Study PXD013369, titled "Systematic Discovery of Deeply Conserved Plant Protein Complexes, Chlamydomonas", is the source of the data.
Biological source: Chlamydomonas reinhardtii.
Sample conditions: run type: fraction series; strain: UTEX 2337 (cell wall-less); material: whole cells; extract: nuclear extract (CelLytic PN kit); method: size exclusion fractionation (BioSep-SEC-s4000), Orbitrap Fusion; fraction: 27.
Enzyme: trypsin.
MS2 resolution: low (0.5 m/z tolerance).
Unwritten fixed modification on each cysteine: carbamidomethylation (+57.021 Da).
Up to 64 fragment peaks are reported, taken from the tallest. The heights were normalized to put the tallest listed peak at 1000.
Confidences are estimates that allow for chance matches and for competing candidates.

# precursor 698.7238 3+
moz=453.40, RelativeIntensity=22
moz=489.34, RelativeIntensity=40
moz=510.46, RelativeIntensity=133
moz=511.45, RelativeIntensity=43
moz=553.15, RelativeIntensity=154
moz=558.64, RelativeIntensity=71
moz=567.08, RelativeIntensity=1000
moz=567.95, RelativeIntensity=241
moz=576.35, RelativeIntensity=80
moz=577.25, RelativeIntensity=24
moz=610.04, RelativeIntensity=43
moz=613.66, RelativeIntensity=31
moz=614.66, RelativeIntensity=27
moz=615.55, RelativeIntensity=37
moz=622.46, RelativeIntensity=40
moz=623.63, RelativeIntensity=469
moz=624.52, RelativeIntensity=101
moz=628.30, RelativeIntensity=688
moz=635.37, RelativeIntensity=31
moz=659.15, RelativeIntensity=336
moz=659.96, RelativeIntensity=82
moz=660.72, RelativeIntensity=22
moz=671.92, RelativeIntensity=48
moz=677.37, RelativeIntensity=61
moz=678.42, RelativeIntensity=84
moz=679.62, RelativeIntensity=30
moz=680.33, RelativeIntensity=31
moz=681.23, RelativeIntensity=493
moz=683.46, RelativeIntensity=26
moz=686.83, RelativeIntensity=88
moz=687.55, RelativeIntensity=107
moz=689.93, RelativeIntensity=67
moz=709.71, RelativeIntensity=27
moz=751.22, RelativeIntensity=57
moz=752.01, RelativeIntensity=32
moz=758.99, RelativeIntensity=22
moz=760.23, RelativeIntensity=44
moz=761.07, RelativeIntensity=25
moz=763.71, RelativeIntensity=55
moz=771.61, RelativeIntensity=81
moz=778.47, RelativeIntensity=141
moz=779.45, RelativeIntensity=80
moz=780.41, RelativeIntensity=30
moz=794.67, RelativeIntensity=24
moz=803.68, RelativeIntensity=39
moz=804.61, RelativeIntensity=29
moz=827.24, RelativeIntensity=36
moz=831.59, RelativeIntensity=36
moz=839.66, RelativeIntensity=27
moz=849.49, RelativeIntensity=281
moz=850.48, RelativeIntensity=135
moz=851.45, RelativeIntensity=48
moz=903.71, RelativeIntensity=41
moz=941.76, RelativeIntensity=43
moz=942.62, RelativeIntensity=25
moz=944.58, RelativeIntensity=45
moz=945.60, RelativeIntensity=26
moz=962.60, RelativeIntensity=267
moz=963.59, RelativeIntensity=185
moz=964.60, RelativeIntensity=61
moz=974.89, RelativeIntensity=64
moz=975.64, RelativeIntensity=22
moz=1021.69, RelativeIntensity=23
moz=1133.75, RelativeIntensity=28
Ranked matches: {"KALHDVLQNIIATTSAEAAK": 0.99}
Mass error: +0.7 ppm
Protein match: Clathrin adaptor alpha/beta/gamma-adaptin appendage Ig-like subdomain domain-containing protein (CHLRE_12g488850v5, A0A2K3D282)
Location: 280-299
Order not shown by the fragments: K1-N9, A16-K20
Matched peaks: 489.34 is y(5); 510.46 is b(9)^2+; 567.08 is b(10)^2+; 576.35 is y(6); 577.25 is y(6) isotope; 623.63 is b(11)^2+; 659.15 is b(12)^2+; 677.37 is y(7); 778.47 is y(8); 779.45 is y(8) isotope; 849.49 is y(9); 850.48 is y(9) isotope; 962.60 is y(10); 963.59 is y(10) isotope